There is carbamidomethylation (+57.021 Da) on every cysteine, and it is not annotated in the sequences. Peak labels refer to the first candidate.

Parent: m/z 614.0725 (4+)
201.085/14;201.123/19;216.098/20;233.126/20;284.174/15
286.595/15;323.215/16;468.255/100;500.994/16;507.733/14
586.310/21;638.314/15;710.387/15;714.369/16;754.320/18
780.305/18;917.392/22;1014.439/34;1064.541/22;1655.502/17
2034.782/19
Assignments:
201.123	b2
284.174	y2
468.255	y4
710.387	y6
1064.541	y10
Hits:
1. LSQSLFVTLREDPADAEIPSHK (low, 60%)

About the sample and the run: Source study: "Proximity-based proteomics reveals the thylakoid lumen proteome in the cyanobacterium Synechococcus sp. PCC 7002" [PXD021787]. Species in the dataset: Synechococcus sp. and Picosynechococcus sp. PCC 7002. Conditions of this sample: strain: PCC 7002; material: cells; medium: A+ medium, 37 °C, continuous light; treatment: biotin-phenol 2.5 mM 30 min then H2O2 10 mM 1 min (APEX2 labelling); extract: streptavidin enrichment of biotinylated proteins, on-bead trypsin digest. Peptides were produced with trypsin as the protease. What were the spectra measured on? Q Exactive HF-X. Fragment m/z values are singly charged equivalents where a charge could be assigned, and as recorded otherwise.